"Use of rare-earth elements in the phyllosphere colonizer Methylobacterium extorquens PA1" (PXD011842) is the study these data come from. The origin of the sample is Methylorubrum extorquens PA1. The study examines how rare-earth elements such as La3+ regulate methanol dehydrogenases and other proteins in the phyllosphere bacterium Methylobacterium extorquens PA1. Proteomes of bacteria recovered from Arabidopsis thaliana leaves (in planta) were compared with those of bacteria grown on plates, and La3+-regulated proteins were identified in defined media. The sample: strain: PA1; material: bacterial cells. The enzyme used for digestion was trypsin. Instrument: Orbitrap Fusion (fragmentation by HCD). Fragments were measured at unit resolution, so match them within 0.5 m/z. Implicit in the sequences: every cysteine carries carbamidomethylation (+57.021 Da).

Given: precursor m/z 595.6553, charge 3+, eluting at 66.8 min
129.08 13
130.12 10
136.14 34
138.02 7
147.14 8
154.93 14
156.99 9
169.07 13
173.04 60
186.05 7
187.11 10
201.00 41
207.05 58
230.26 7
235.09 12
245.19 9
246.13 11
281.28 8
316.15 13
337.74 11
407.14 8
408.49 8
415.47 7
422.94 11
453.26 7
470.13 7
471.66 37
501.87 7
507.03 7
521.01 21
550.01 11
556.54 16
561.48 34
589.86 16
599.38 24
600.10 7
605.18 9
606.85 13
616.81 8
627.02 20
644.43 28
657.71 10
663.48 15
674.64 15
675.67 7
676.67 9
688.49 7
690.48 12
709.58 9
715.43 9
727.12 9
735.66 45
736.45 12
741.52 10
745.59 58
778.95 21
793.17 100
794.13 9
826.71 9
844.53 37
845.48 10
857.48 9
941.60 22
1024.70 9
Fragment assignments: y(1) (147.14), y(2) (246.13), y(5) (561.48), y(5)^2 (281.28), y(6) (674.64), y(7) (745.59), y(12)^2 (663.48), y(14)^2 (735.66), y(15)^2 (793.17), y(16)^2 (857.48), b(2) (201.00), b(3) (316.15), b(7) (715.43), b(10)^2 (521.01), b(11)^2 (556.54), b(6)-NH3 (599.38), a(2) (173.04), b(8)^2 or y(8)^2 (422.94), y(9)^2 or b(9)^2 (471.66), b(8) or y(8) (844.53), b(9) or y(9) (941.60), precursor-H2O^3 (589.86), y(6) iso1 (675.67)
Possible peptides:
1. AEDGSRVEPVALPFAVK (99%)
Modified residues: none
Elemental formula: C80H129N21O25
Monoisotopic mass: 1783.9468 Da
Bond coverage: 10 of 16
Peptide ends: one end was not made by the enzyme